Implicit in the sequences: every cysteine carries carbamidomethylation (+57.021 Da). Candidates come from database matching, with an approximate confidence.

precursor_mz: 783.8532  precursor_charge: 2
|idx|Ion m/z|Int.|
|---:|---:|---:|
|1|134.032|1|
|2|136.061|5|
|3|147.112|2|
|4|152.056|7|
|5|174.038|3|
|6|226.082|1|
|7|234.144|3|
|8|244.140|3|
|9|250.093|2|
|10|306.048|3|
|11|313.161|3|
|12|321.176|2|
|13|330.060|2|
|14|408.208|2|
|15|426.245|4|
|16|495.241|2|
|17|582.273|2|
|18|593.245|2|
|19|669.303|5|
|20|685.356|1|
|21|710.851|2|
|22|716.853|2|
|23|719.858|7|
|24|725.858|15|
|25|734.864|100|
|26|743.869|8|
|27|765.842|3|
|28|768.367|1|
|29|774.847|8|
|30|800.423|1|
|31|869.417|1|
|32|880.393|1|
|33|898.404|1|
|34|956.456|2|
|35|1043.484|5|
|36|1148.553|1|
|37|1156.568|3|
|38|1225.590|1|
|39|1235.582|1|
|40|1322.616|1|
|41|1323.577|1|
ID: RSS[Phospho]ISSTVSSSSSSK
Chance of being right: 95%
Modified residues: phosphorylation on S3
Chemical formula: C57H104N19O30P
Monoisotopic mass: 1565.6934 Da
Matched intensity: 72%
Neutral mass: 1565.692 Da
Order taken from the database: R1-S2
Identified fragments: {"y1 +K": 147.11, "y2 +S": 234.14, "y3 +S": 321.18, "y4 +S": 408.21, "y5 +S": 495.24, "y6 +S": 582.27, "y7 +S": 669.30, "y8 +V": 768.37, "y9 +T": 869.42, "y10 +S": 956.46, "y11 +S": 1043.48, "y12 +I": 1156.57, "y13 +S[Phospho]": 1323.58, "b2 +RS": 244.14, "b8": 898.40, "y13-H3PO4": 1225.59, "b3-H3PO4": 313.16, "b4-H3PO4": 426.25, "b5-H2O": 593.25, "b8-H3PO4": 800.42, "b8-H2O": 880.39, "b12-H3PO4": 1148.55, "b13-H3PO4": 1235.58, "b14-H3PO4": 1322.62, "p-H3PO4++": 734.86, "p-H2O++": 774.85}

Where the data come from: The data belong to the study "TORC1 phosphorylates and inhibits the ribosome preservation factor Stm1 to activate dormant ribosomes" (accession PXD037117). The study's record names Saccharomyces cerevisiae and Homo sapiens. Recorded for this sample: extract: phosphopeptides (Fe(III)-IMAC enrichment). Acquired on Orbitrap Fusion Lumos.